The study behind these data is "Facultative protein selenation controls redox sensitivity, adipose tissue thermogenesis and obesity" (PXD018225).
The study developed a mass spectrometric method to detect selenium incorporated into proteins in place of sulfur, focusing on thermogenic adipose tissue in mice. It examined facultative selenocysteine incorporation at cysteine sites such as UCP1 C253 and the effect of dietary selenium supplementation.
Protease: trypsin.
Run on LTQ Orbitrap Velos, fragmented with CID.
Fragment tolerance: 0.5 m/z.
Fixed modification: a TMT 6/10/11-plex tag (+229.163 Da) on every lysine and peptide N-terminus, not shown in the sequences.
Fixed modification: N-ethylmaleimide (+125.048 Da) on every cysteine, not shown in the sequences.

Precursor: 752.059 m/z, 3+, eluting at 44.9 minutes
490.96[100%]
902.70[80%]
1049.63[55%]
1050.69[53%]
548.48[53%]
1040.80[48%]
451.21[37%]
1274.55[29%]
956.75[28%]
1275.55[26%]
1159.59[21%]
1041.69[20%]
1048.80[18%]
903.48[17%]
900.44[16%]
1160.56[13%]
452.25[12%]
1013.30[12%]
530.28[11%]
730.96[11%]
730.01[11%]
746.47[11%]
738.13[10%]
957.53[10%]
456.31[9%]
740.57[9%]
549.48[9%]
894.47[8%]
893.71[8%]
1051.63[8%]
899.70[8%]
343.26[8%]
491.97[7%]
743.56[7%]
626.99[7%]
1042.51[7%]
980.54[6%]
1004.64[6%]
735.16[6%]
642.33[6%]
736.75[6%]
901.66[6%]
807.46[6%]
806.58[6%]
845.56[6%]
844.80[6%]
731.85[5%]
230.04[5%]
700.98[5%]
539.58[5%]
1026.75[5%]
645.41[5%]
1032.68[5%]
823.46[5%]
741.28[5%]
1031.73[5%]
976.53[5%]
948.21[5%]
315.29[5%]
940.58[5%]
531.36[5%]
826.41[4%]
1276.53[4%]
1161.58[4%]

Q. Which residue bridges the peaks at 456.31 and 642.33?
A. The separation is 186.02, consistent with tryptophan (W) at residue mass 186.08.

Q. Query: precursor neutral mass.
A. With 1.00728 as the proton mass, (m/z − 1.00728) × 3 = 2253.155 Da.

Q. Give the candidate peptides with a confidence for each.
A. LLWNSNSDDGKDFER (prob. 0.99)

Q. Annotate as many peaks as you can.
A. a1 (315.29); b1 (343.26); y3 (451.21); y3 M+1 (452.25); b2 (456.31); y6(2+) (490.96); y7(2+) (548.48); b3 (642.33); b5-NH3 (826.41); b12(2+) (902.70); b6-NH3 (940.58); y14(2+) (956.75); y6 (980.54); b14(2+) (1040.80); b8 (1159.59); b8 M+1 (1160.56); b9 (1274.55); b9 M+1 (1275.55)

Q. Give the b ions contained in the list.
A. b1, b2, b3, b8, b9, b12 and b14.